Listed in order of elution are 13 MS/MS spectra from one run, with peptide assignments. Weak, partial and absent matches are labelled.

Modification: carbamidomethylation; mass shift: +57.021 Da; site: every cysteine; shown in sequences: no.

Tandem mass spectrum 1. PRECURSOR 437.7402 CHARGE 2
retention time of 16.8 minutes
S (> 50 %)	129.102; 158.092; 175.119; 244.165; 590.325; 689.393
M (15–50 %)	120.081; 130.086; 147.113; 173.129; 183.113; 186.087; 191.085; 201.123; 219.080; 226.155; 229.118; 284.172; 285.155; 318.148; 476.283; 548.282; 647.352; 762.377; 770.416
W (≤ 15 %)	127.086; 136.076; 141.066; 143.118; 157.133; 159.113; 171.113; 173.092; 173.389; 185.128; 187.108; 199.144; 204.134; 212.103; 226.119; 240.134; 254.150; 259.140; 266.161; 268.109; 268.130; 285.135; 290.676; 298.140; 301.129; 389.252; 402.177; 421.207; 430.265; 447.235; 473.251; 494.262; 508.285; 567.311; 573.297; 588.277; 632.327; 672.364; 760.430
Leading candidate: NAVNSLTR - 0.95
Elemental formula: C35H63N13O13
Calculated monoisotopic mass: 873.4668 Da
Share of listed intensity explained: 31%
Neutral mass: 873.466 Da
Assigned peaks:
m/z 158.092: a2
m/z 175.119: y1
m/z 186.087: b2
m/z 259.140: y2-NH3
m/z 268.130: b3-NH3
m/z 285.155: b3
m/z 389.252: y3
m/z 476.283: y4
m/z 573.297: y5-NH3
m/z 590.325: y5
m/z 672.364: y6-NH3
m/z 689.393: y6
m/z 760.430: y7

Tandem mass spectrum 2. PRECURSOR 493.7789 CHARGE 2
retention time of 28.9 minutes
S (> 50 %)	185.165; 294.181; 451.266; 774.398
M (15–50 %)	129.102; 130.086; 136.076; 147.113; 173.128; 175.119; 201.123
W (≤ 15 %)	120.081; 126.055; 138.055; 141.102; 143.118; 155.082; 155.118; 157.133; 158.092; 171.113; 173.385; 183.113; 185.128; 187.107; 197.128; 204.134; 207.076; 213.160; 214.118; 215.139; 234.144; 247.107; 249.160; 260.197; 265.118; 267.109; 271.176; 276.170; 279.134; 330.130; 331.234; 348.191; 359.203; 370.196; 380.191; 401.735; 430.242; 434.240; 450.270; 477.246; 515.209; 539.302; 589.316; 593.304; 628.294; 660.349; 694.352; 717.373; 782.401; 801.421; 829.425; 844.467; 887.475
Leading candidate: none found
Neutral mass: 985.543 Da

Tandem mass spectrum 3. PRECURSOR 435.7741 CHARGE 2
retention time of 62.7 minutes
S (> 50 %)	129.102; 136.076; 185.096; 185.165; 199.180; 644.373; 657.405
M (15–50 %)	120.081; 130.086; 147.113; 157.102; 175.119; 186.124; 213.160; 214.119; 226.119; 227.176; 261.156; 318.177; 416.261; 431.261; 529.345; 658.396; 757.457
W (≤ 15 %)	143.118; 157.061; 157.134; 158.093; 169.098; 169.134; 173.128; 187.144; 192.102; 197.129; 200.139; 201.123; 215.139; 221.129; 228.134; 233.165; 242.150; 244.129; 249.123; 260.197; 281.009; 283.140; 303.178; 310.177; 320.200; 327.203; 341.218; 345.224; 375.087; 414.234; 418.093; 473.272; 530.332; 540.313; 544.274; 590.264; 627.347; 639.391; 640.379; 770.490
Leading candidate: LLNVLGNK - 0.98
Elemental formula: C39H71N11O11
Calculated monoisotopic mass: 869.5335 Da
Share of listed intensity explained: 38%
Neutral mass: 869.534 Da
Assigned peaks:
m/z 129.102: y1-H2O
m/z 130.086: y1-NH3
m/z 147.113: y1
m/z 199.180: a2
m/z 227.176: b2
m/z 244.129: y2-NH3
m/z 261.156: y2
m/z 318.177: y3
m/z 327.203: internal-LNV
m/z 341.218: b3
m/z 414.234: y4-NH3
m/z 431.261: y4
m/z 530.332: y5
m/z 627.347: y6-NH3
m/z 644.373: y6
m/z 757.457: y7

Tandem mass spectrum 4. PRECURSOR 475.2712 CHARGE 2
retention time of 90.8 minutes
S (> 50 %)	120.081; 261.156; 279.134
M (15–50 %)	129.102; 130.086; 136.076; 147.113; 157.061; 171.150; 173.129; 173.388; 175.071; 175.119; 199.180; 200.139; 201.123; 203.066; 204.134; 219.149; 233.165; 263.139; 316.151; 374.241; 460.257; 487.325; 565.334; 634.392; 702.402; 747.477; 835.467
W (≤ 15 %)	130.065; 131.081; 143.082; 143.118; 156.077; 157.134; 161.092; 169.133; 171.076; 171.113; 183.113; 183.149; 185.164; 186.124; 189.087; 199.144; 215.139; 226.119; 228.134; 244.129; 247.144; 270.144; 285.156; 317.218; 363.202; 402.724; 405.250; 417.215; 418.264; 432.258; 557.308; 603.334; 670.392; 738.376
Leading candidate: SDLFLINK - 0.45; alternatively SDLFILNK - 0.45
Neutral mass: 948.528 Da
Assigned peaks, assuming the first:
m/z 120.081: immonium F
m/z 129.102: y1-H2O
m/z 130.086: y1-NH3
m/z 147.113: y1
m/z 175.071: a2
m/z 203.066: b2
m/z 244.129: y2-NH3
m/z 261.156: y2
m/z 316.151: b3
m/z 374.241: y3
m/z 487.325: y4
m/z 634.392: y5
m/z 747.477: y6

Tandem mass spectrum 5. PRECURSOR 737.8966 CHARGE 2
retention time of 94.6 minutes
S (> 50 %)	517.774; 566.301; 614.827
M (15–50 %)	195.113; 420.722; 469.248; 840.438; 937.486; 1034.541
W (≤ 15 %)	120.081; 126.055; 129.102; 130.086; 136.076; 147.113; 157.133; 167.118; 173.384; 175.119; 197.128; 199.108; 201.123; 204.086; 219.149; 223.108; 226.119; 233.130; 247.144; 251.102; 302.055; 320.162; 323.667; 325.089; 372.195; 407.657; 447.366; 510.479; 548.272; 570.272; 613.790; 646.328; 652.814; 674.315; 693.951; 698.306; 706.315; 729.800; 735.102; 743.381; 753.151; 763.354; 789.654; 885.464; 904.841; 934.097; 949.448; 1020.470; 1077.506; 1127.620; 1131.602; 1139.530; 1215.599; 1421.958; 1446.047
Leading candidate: not identified
Neutral mass: 1473.779 Da

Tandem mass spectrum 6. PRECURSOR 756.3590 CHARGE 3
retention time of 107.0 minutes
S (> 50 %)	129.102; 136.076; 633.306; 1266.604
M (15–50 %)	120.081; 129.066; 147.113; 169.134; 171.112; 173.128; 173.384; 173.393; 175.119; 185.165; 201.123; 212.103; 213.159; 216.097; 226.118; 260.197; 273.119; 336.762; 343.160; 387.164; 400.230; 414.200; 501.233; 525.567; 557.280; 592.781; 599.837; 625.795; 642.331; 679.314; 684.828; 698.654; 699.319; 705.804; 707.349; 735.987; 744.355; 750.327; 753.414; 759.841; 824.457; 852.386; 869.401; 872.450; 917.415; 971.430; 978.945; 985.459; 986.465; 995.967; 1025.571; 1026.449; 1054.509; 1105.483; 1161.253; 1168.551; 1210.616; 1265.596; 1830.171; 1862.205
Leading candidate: ASNEVAESITPNDDATQYTIK - 0.90
Elemental formula: C95H151N25O39
Calculated monoisotopic mass: 2266.0601 Da
Share of listed intensity explained: 39%
Neutral mass: 2266.055 Da
Assigned peaks:
m/z 129.102: y1-H2O
m/z 136.076: immonium Y
m/z 147.113: y1
m/z 260.197: y2
m/z 273.119: b3
m/z 343.160: internal-NEV
m/z 414.200: internal-NEVA
m/z 501.233: b5
m/z 633.306: y11^2
m/z 753.414: y6
m/z 824.457: y7
m/z 985.459: b10-NH3
m/z 986.465: b10-NH3+i
m/z 1054.509: y9
m/z 1168.551: y10
m/z 1265.596: y11
m/z 1266.604: y11+i

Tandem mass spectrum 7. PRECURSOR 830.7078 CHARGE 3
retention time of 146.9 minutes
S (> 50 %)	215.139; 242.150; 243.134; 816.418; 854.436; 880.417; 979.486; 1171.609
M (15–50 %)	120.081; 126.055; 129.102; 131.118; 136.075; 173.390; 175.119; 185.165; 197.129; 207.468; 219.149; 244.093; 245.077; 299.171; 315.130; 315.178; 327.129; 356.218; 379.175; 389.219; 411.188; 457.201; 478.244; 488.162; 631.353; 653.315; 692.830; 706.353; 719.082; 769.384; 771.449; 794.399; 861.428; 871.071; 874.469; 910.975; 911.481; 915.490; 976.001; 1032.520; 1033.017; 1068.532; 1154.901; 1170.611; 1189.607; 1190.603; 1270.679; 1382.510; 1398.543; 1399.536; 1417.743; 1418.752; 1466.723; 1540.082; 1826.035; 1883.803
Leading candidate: unknown
Neutral mass: 2489.102 Da

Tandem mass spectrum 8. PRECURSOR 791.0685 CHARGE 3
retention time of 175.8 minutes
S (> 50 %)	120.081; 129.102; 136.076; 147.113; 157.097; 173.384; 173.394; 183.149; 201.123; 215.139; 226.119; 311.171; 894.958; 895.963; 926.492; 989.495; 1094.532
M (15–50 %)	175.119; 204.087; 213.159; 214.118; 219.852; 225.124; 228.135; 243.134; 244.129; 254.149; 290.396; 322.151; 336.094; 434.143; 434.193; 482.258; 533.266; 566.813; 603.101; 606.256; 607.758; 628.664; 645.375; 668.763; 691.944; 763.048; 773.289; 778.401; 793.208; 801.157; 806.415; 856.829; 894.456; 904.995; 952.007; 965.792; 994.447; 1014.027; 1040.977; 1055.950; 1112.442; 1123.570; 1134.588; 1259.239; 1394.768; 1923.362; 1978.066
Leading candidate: unidentified
Neutral mass: 2370.184 Da

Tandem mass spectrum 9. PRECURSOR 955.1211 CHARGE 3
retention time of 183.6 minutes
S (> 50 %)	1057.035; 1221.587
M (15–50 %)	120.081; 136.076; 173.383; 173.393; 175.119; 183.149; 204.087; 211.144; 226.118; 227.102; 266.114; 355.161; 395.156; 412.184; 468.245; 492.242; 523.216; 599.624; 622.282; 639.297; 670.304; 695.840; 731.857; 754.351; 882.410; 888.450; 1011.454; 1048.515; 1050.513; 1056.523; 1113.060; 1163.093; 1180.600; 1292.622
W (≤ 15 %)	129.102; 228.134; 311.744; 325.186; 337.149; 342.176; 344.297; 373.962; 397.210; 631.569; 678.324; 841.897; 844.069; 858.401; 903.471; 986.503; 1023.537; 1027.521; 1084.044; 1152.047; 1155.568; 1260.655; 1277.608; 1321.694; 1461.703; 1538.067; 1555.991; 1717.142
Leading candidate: no confident match
Neutral mass: 2862.341 Da

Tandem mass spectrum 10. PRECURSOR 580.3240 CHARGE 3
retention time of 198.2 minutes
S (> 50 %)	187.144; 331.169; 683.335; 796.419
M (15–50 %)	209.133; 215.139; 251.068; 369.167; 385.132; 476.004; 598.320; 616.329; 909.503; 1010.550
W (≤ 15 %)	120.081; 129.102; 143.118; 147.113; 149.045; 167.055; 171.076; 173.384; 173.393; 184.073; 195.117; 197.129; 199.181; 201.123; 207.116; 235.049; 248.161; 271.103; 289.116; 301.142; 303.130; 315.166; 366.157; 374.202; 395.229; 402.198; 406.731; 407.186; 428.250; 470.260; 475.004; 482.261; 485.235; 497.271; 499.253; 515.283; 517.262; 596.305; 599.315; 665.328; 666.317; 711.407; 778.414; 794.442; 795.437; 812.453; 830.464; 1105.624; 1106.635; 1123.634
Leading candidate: not identified
Neutral mass: 1737.950 Da

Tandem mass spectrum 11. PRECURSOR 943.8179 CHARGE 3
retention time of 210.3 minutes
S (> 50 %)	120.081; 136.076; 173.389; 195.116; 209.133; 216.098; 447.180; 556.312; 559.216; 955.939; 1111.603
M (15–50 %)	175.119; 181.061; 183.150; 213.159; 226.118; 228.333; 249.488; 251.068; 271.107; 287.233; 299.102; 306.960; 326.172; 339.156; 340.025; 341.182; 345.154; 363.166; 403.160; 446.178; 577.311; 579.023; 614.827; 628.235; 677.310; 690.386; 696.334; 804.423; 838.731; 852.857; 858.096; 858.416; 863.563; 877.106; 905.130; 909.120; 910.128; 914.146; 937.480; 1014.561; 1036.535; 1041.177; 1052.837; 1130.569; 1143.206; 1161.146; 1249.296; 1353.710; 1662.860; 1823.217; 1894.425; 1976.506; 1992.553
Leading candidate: unidentified
Neutral mass: 2828.432 Da

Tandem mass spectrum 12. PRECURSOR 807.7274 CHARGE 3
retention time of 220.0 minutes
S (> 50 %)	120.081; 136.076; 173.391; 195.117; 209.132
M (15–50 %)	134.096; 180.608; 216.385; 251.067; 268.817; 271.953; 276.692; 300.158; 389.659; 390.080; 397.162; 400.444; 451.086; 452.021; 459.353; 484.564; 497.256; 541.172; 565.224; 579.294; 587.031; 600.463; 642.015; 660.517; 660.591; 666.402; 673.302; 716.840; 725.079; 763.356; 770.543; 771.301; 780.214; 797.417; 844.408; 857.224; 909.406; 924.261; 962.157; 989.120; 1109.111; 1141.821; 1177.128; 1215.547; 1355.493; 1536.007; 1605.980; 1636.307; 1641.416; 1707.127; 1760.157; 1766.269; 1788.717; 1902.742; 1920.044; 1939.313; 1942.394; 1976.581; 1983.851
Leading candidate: no reliable match
Neutral mass: 2420.160 Da

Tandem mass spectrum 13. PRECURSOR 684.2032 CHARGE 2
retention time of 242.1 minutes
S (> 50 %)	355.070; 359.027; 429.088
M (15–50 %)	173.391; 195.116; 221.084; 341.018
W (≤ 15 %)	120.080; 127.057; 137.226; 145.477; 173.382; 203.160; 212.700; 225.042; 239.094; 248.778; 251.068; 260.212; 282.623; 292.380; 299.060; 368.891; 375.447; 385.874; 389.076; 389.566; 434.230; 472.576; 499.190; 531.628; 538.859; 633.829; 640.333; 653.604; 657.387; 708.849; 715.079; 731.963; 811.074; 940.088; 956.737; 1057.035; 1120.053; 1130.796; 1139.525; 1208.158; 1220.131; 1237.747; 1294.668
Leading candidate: no confident match
Neutral mass: 1366.392 Da

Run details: Sample details: organism: human gut microbiota; material: fecal microbes (stool). Cleaved with trypsin. Mass spectrometer Orbitrap Fusion, fragmentation HCD.